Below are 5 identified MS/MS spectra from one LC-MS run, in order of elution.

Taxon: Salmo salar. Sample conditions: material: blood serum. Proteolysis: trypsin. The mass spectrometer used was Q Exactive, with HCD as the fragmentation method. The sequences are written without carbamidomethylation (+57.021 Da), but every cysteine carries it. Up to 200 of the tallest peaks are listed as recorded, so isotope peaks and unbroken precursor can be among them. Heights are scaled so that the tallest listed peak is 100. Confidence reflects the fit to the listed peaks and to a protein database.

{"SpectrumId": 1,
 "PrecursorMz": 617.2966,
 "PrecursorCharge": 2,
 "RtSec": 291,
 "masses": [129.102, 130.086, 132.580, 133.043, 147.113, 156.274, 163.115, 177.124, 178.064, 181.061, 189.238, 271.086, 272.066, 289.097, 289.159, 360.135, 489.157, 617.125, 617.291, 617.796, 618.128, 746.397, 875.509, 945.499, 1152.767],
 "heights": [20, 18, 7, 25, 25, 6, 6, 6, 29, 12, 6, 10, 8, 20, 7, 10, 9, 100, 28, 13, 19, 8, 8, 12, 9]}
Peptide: CQAQNKDLEK
Confidence: fairly confident
Precursor error: -2.7 ppm
Share of listed intensity explained: 37%
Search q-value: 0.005
Residues whose order the peaks leave open: C1-Q2, N5-E9
Explained peaks:
- 129.102: y1-H2O
- 130.086: y1-NH3
- 133.043: a1
- 147.113: y1
- 271.086: b2-H2O
- 272.066: b2-NH3
- 289.097: b2
- 360.135: b3
- 746.397: y6
- 945.499: y8

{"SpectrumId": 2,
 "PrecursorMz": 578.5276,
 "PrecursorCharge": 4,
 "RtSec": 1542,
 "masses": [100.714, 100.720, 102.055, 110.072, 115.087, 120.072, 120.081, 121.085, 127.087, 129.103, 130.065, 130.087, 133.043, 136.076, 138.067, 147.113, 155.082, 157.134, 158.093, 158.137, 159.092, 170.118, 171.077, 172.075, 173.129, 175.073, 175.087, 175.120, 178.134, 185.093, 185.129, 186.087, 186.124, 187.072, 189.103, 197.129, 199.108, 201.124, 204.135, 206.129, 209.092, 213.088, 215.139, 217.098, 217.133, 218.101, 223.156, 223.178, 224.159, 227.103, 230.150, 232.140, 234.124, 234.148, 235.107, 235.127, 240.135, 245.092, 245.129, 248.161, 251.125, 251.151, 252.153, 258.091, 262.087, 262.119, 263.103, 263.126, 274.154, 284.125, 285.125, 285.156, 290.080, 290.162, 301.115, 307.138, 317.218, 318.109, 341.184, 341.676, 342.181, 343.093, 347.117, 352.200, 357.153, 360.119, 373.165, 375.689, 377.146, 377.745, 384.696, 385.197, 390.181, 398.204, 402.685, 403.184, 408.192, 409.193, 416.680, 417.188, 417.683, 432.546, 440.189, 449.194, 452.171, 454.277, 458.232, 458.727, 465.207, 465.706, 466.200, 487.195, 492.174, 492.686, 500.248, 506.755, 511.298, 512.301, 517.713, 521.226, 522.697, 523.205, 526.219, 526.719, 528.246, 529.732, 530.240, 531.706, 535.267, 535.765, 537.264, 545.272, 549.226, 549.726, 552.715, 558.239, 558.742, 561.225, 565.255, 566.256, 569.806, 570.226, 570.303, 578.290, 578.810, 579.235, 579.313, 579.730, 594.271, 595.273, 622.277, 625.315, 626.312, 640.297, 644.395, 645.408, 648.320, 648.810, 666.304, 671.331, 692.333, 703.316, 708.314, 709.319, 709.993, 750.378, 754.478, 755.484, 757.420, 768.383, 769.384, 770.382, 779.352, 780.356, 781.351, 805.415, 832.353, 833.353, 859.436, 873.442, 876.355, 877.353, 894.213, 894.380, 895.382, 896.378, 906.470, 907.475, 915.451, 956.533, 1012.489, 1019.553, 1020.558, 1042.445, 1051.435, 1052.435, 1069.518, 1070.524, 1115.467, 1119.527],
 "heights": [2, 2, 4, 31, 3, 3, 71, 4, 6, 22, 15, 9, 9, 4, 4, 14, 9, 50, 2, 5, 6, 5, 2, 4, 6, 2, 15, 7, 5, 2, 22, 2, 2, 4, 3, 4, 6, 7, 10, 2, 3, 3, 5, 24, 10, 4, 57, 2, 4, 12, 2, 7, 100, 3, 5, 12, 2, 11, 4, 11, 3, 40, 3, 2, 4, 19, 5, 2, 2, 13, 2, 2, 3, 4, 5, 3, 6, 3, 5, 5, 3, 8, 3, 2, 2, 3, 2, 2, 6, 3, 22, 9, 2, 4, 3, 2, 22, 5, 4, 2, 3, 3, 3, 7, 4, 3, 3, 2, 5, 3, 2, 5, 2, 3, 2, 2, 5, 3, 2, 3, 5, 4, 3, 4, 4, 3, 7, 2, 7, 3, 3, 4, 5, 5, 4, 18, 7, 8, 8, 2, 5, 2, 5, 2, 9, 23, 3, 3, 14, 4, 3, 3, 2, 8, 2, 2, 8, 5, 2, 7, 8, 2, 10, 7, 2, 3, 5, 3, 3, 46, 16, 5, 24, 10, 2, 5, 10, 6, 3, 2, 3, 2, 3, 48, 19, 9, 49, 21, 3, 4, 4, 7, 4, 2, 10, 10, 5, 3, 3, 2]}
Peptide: LAPDKTTCEPEGPFPCGHLGK
Confidence: confident
Precursor error: +1.7 ppm
Share of listed intensity explained: 29%
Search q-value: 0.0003
Residues whose order the peaks leave open: L1-A2, P3-E9, P10-E11
Explained peaks:
- 102.055: imm. E
- 110.072: imm. H
- 120.081: imm. F
- 121.085: imm. F 13C
- 129.103: y1-H2O
- 130.087: y1-NH3
- 133.043: imm. C(cam)
- 147.113: y1
- 157.134: a2
- 158.137: a2 13C
- 185.129: b2
- 186.124: y2-H2O
- 204.135: y2
- 284.125: int APD
- 285.125: int APD 13C
- 317.218: y3
- 341.184: int PDK
- 342.181: int PFP
- 384.696: y7²⁺
- 385.197: y7²⁺ 13C
- 432.546: y12³⁺
- 452.171: int PCGH
- 454.277: y4
- 458.232: y8²⁺
- 492.174: int TTCE
- 506.755: y9²⁺
- 511.298: y5
- 512.301: y5 13C
- 528.246: int PEGPF
- 535.267: y10²⁺
- 535.765: y10²⁺ 13C
- 565.255: int PCGHL
- 566.256: int PCGHL 13C
- 622.277: int PCGHLG
- 648.320: y12²⁺
- 671.331: y6
- 768.383: y7
- 769.384: y7 13C
- 770.382: y7 13C2
- 915.451: y8
- 1069.518: y10
- 1070.524: y10 13C
Likely interfering peptide: NFDANWCTK (2+), giving y2 248.161, b2 262.119, b3 377.146, y3 408.192, y4 594.271, y5 708.314, y6 779.352, y7 894.380

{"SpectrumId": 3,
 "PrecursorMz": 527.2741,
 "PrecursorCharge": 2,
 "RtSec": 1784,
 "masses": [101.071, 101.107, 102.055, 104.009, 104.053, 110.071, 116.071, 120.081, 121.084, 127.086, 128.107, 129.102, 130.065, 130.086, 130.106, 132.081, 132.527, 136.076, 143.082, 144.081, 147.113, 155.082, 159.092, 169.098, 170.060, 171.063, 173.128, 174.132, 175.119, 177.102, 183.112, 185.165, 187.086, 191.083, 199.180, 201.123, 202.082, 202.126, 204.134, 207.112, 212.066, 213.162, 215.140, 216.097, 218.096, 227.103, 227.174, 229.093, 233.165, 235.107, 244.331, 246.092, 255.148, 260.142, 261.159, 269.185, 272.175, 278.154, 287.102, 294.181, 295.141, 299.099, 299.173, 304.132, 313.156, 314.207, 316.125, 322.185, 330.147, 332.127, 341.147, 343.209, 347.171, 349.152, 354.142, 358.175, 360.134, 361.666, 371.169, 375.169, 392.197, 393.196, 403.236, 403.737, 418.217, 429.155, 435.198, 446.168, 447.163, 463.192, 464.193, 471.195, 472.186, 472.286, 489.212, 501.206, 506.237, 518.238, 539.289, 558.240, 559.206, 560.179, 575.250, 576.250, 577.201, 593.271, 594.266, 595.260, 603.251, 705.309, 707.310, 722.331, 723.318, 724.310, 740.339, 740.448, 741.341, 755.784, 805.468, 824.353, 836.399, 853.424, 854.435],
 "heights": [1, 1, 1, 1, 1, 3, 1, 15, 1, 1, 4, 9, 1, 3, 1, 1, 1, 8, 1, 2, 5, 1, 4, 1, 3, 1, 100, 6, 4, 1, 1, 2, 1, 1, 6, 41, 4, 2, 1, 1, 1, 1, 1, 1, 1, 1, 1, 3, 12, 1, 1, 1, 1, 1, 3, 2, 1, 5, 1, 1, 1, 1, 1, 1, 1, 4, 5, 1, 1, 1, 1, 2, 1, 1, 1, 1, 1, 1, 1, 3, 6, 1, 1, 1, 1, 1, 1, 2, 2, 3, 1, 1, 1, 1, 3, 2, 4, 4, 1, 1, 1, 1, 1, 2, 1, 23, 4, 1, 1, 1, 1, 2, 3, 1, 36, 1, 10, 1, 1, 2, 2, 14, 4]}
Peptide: SLIFSNNMK
Confidence: confident
Precursor error: +1.1 ppm
Share of listed intensity explained: 77%
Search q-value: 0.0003
Residues whose order the peaks leave open: S1-L2
Explained peaks:
- 101.107: imm. K
- 104.053: imm. M
- 120.081: imm. F
- 121.084: imm. F 13C
- 129.102: y1-H2O
- 130.086: y1-NH3
- 130.106: y1-H2O 13C
- 147.113: y1
- 173.128: a2
- 174.132: a2 13C
- 183.112: b2-H2O
- 199.180: int LI-CO
- 201.123: b2
- 202.082: int SN
- 202.126: b2 13C
- 207.112: int FS-CO
- 218.096: int NM-CO
- 227.174: int LI
- 229.093: int NN
- 233.165: int IF-CO
- 235.107: int FS
- 246.092: int NM
- 260.142: y2-H2O
- 261.159: int IF
- 278.154: y2
- 314.207: b3
- 316.125: int SNN
- 349.152: int FSN
- 360.134: int NNM
- 361.666: y6-H2O²⁺
- 375.169: y3-NH3
- 392.197: y3
- 447.163: int SNNM
- 463.192: int FSNN
- 464.193: int FSNN 13C
- 489.212: y4-NH3
- 506.237: y4
- 593.271: y5
- 722.331: y6-H2O
- 723.318: y6-NH3
- 740.339: y6
- 741.341: y6 13C
- 836.399: y7-NH3
- 853.424: y7
- 854.435: y7 13C

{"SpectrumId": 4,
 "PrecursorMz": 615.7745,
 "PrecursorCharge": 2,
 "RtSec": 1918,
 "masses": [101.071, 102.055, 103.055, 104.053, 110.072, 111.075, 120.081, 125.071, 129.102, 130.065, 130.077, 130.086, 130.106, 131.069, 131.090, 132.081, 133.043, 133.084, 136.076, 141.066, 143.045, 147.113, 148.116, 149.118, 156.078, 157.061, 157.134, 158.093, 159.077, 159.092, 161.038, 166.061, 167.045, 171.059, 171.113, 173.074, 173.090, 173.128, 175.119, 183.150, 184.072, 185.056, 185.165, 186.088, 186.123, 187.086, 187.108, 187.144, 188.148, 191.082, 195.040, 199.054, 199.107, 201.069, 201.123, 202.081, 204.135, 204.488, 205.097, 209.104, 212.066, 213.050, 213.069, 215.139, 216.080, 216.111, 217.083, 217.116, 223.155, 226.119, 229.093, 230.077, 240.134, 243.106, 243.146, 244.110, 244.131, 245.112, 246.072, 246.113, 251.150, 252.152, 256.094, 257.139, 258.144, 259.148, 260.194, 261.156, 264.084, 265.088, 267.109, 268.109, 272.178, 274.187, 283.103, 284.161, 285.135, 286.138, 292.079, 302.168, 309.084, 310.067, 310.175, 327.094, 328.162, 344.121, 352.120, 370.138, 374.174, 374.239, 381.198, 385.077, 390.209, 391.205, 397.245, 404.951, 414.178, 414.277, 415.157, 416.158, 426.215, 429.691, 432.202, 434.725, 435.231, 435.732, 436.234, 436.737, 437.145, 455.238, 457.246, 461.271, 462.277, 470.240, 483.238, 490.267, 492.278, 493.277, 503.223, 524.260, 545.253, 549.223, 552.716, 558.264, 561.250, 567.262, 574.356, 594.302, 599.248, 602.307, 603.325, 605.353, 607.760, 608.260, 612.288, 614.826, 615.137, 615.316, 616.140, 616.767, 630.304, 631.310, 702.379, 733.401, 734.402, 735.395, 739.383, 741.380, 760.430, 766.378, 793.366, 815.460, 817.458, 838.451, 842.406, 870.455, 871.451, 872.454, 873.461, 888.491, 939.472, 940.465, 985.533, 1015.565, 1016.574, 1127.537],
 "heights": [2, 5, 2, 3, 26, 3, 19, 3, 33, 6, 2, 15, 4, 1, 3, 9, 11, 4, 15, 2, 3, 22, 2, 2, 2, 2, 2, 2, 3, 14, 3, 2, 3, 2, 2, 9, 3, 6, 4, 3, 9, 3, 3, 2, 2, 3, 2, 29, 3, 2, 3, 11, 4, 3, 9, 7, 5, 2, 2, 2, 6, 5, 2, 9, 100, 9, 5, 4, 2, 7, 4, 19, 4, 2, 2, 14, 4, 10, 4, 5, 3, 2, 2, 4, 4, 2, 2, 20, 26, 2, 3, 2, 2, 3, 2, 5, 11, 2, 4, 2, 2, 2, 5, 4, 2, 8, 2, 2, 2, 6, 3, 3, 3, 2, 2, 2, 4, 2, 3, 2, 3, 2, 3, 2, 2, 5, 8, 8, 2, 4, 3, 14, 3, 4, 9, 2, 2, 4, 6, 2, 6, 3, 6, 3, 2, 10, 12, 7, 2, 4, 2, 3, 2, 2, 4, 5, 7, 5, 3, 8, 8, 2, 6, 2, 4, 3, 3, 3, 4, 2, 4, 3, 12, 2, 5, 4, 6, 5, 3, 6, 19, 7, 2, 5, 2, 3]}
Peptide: CMPTFHFYK
Confidence: confident
Precursor error: -1.4 ppm
Share of listed intensity explained: 24%
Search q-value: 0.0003
Residues whose order the peaks leave open: C1-M2, P3-T4
Explained peaks:
- 104.053: imm. M
- 110.072: imm. H
- 111.075: imm. H 13C
- 120.081: imm. F
- 129.102: y1-H2O
- 130.086: y1-NH3
- 131.090: y1-NH3 13C
- 133.043: a1
- 136.076: imm. Y
- 147.113: y1
- 148.116: y1 13C
- 264.084: a2
- 265.088: a2 13C
- 292.079: b2
- 310.175: y2
- 432.202: int FHF
- 457.246: y3
- 470.240: y7²⁺
- 483.238: int PTFH
- 594.302: y4
- 630.304: int PTFHF
- 631.310: int PTFHF 13C
- 741.380: y5
- 793.366: int PTFHFY
- 939.472: y7
Likely interfering peptide: NDNAGWLSINK (2+), giving b2 230.077, y2 261.156, b3 344.121, y3 374.239, b4 415.157, y4 461.271, y5 574.356, y6 760.430, y7 817.458, y8 888.491

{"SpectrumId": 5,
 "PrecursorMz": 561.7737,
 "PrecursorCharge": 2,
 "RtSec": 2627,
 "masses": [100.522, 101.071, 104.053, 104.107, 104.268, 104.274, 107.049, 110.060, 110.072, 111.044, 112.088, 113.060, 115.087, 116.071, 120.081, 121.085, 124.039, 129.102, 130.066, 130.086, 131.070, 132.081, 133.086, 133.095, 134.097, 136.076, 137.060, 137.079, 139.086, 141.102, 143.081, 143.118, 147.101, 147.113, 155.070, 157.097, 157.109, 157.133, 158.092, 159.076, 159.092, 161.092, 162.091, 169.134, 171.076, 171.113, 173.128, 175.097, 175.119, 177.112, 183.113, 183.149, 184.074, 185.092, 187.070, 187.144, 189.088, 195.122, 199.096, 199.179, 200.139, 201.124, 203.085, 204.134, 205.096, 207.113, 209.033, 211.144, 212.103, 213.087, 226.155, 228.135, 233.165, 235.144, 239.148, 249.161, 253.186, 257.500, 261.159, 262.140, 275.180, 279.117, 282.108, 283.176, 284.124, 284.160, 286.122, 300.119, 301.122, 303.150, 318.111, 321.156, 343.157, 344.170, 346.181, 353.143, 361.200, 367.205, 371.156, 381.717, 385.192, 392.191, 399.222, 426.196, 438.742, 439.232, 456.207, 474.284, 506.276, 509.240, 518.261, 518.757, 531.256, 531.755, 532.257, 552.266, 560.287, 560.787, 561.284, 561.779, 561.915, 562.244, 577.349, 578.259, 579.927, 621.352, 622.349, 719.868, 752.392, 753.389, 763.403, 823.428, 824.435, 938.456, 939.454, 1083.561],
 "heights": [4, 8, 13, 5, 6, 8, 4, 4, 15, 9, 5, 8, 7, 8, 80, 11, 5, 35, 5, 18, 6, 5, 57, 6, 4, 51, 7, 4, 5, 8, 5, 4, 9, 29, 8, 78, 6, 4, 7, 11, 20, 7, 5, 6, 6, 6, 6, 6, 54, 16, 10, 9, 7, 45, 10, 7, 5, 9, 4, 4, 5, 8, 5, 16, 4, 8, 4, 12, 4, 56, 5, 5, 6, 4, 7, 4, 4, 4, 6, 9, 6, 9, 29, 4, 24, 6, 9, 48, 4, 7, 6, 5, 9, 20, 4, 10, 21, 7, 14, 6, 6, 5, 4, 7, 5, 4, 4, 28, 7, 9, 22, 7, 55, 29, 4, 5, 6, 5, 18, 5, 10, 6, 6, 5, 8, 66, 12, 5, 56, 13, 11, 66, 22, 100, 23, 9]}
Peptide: SPDAMFLWR
Confidence: confident
Precursor error: +0.0 ppm
Share of listed intensity explained: 53%
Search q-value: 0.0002
Residues whose order the peaks leave open: none
Explained peaks:
- 104.053: imm. M
- 112.088: imm. R-NH3
- 120.081: imm. F
- 121.085: imm. F 13C
- 157.097: a2
- 157.109: y1-H2O
- 158.092: y1-NH3
- 159.076: int DA-CO
- 159.092: imm. W
- 175.119: y1
- 185.092: b2
- 187.070: int DA
- 203.085: int AM
- 213.087: int PD
- 233.165: int FL-CO
- 261.159: int FL
- 279.117: int MF
- 282.108: b3-H2O
- 284.124: int PDA
- 300.119: b3
- 301.122: b3 13C
- 318.111: int DAM
- 344.170: y2-NH3
- 353.143: b4-H2O
- 361.200: y2
- 371.156: b4
- 474.284: y3
- 518.261: y8²⁺
- 621.352: y4
- 752.392: y5
- 753.389: y5 13C
- 823.428: y6
- 824.435: y6 13C
- 938.456: y7
- 939.454: y7 13C